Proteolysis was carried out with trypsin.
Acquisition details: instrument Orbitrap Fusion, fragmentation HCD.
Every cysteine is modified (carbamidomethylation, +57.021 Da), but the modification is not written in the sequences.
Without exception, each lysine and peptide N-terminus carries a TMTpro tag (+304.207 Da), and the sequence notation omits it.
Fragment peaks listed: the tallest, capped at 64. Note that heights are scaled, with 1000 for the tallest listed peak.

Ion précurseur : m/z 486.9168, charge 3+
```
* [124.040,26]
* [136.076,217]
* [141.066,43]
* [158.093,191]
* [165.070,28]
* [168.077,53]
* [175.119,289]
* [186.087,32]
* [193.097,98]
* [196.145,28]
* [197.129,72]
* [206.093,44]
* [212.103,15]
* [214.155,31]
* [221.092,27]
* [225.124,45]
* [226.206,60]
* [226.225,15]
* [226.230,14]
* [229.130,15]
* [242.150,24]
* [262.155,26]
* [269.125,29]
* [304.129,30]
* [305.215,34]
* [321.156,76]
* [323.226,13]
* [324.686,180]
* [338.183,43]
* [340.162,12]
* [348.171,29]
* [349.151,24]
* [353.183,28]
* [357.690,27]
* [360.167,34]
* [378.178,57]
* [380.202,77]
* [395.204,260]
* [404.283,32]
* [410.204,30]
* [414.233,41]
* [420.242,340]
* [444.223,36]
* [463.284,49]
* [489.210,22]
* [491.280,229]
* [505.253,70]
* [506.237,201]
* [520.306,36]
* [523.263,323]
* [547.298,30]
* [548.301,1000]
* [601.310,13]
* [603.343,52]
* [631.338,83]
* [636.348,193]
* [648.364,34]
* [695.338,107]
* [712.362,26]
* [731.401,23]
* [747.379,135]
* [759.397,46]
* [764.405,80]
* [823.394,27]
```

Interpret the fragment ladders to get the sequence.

Precursor m/z 486.9168 at 3+ works out to 1457.729 Da neutral mass.

The y series goes from the C-terminus, and its starting value is water plus a proton (19.018):
y1 175.119: +156.101 = R
y2 338.183: +163.064 = Y
y3 395.204: +57.021 = G
y4 523.263: +128.059 = Q
y5 636.348: +113.085 = L/I
y6 764.405: +128.057 = Q
Beyond the last y ion, up to the whole peptide (MH+): 694.33 = unidentified residues

b series | from N-terminus | start H+ (1.007):
b1 420.242: +419.235 = D with the terminal +304.21
b2 491.280: +71.038 = A
b3 548.301: +57.021 = G
b4 695.338: +147.037 = M(+15.99)
b5 823.394: +128.056 = Q

The matching peptide is DAGM[Oxidation]QLQGYR; 1457.726 Da is its calculated mass. Note that the steps do not separate L from I.

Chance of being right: 99%
Fragment annotation: 136.076 imm Y | 158.093 y1-NH3+ | 175.119 y1+ | 186.087 internal-QG | 193.097 internal-GY-CO | 214.155 internal-QL-CO | 221.092 internal-GY | 242.150 internal-QL | 305.215 intact tag | 321.156 y2-NH3+ | 338.183 y2+ | 349.151 internal-QGY | 378.178 y3-NH3+ | 395.204 y3+ | 420.242 b1+ | 463.284 a2+ | 491.280 b2+ | 505.253 y4-H2O+ | 506.237 y4-NH3+ | 520.306 a3+ | 523.263 y4+ | 548.301 b3+ | 631.338 b4-CH4SO+ | 636.348 y5+ | 695.338 b4+ | 747.379 y6-NH3+ | 759.397 b5-CH4SO+ | 764.405 y6+ | 823.394 b5+